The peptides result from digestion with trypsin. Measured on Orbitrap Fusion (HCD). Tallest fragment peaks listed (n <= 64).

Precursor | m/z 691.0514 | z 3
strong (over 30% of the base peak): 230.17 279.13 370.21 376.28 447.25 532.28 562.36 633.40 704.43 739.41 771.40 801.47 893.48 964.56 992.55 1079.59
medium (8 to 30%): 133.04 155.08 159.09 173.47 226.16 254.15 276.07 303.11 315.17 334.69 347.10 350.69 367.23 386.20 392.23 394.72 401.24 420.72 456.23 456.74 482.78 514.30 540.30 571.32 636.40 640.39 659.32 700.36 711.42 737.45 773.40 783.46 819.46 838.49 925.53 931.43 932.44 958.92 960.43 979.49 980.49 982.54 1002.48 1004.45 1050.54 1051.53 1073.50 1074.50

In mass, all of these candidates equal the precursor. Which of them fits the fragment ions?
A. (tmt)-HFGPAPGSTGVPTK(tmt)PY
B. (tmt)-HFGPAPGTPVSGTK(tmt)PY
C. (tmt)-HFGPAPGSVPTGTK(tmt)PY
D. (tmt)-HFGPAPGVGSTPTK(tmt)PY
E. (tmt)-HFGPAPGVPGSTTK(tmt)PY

E
b and y ions with a match: 11 for A, 11 for B, 14 for C, 14 for D and 16 for E.

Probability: 99%
Peak identities: [(230.17, "whole tag"), (254.15, "PGV internal"), (279.13, "y2+"), (334.69, "b4++"), (367.23, "b1+"), (370.21, "b5++"), (447.25, "b7++"), (514.30, "b2+"), (540.30, "y8++"), (571.32, "b3+"), (636.40, "y3+"), (711.42, "a5+"), (737.45, "y4+"), (739.41, "b5+"), (801.47, "PGSTTK(tmt) internal"), (838.49, "y5+"), (893.48, "b7+"), (964.56, "a8+"), (982.54, "y7+"), (992.55, "b8+"), (1079.59, "y8+")]